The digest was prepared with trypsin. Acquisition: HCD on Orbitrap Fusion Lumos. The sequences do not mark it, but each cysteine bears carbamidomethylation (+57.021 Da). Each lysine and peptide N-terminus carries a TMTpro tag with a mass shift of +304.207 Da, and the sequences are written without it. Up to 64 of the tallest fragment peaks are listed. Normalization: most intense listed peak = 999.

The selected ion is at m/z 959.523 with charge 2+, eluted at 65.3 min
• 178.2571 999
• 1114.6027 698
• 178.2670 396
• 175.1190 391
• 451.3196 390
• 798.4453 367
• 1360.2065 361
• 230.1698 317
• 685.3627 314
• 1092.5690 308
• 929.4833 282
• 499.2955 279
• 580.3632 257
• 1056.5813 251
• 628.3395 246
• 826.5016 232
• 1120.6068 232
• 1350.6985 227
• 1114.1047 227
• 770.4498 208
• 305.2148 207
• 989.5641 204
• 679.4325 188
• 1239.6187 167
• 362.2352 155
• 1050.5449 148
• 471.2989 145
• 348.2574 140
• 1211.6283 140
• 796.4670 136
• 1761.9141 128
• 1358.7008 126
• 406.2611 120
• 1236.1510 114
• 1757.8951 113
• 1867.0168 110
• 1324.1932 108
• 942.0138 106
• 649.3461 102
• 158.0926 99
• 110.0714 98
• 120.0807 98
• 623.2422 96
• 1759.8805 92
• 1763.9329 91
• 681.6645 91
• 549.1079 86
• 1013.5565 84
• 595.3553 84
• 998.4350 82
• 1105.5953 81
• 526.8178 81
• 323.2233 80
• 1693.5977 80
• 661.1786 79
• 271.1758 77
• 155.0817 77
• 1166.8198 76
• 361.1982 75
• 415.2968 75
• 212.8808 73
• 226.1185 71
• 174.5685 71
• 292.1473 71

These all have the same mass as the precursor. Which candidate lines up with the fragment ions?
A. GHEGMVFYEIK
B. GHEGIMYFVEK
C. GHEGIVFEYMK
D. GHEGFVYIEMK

The answer is B, GHEGIMYFVEK. For the b and y ions, the match counts are 5 for A, 13 for B, 7 for C and 5 for D.

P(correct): 0.99
Peak identities: 451.32 y1, 798.45 b5, 685.36 b4, 929.48 b6, 499.30 b2, 580.36 y2, 628.34 b3, 826.50 y4, 1120.61 y6, 770.45 a5, 305.21 tag ion, 989.56 y5, 679.43 y3, 1239.62 b8, 362.24 b1, 471.30 a2, 1211.63 a8, 110.07 immonium H, 120.08 immonium F